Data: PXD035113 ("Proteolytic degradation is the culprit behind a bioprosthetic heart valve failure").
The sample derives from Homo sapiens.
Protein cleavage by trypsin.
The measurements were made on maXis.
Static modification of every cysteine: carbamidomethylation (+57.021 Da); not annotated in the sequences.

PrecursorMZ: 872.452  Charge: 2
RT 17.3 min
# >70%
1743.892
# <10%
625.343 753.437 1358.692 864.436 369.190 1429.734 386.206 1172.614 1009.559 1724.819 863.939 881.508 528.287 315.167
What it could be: {"SNLAWYQQKPGQAPR": "very strong"}
Chemical formula: C78H118N24O22
Explained intensity: 98%
Backbone bonds with an ion: 8 of 14
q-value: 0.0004
Measured neutral mass: 1742.889 Da
Specificity: one end was not made by the enzyme
Labelled peaks:
precursor 1743.892
y6 625.343
y7 753.437
y11 1358.692
precursor-NH3++ isotope 864.436
y12 1429.734
b4 386.206
y10 1172.614
y9 1009.559
precursor-NH3++ 863.939
y8 881.508
y5 528.287
b3 315.167